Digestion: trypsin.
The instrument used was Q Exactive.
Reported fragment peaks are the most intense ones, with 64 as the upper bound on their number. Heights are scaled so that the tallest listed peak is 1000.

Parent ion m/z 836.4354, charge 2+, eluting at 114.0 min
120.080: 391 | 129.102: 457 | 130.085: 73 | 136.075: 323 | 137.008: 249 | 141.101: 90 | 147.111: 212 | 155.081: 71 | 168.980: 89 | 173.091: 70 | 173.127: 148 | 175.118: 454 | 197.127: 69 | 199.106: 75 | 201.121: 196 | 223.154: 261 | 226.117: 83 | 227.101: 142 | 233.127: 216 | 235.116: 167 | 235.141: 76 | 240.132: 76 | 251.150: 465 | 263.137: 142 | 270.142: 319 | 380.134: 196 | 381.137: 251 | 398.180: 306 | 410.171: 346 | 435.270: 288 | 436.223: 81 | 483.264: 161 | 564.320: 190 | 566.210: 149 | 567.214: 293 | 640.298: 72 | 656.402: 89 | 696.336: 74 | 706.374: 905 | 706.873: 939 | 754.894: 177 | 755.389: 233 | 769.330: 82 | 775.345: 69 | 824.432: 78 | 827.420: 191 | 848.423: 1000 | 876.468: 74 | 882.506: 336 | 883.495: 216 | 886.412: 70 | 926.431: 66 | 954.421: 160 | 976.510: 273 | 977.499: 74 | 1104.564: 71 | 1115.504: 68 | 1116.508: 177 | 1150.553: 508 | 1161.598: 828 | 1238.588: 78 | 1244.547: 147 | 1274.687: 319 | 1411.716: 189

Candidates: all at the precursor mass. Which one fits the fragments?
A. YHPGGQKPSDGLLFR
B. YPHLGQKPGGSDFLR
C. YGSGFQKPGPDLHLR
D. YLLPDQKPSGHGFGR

B, sequence YPHLGQKPGGSDFLR. The b and y ions that match come to 5 for A, 13 for B, 2 for C and 3 for D.

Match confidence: near certain, 99%
Annotated peaks:
mz,ion
848.423,y8
706.873,y13^2 isotope
706.374,y13^2
1161.598,y11
251.150,HL internal
175.118,y1
120.080,Imm-F
136.075,Imm-Y
1274.687,y12
398.180,b3
435.270,y3
976.510,y9
223.154,HL-CO internal
755.389,y14^2 isotope
233.127,a2
827.420,precursor-H2O^2
1411.716,y13
754.894,y14^2
235.116,PH internal
824.432,b7
696.336,b6
155.081,PG internal
1104.564,y10